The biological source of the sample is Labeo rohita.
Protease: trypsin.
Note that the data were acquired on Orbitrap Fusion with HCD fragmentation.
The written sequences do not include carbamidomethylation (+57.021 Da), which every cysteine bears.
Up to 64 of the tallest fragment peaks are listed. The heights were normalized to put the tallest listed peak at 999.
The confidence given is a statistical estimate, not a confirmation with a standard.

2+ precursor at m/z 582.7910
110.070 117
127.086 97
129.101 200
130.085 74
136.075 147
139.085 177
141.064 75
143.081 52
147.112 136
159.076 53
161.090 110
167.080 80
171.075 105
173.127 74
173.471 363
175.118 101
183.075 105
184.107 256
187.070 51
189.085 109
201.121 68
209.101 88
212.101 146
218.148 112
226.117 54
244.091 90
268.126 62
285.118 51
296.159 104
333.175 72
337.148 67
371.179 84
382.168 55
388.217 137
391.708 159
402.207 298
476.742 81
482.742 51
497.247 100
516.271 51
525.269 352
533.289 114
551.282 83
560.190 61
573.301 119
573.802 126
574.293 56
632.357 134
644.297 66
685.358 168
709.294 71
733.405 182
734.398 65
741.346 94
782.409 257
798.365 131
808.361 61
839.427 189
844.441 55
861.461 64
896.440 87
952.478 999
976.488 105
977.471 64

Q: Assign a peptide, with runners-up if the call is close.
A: TSDQTVSIDAK
How sure: 99%

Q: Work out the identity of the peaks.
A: y1-H2O = 129.101, y1-NH3 = 130.085, y1 = 147.112, a2 = 161.090, b2-H2O = 171.075, b2 = 189.085, y2-NH3 = 201.121, y2 = 218.148, y3 = 333.175, y5 = 533.289, y6 = 632.357, y7 = 733.405, y8-NH3 = 844.441, y8 = 861.461, y9 = 976.488

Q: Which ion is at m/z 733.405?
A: m/z: 733.405 | Ion: y7 | Description: the last 7 residues (TVSIDAK), charge 1+

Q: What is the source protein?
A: AP-3 complex subunit delta-1-like isoform X1 (ROHU_024903, A0A498MH29), residues 211 to 221.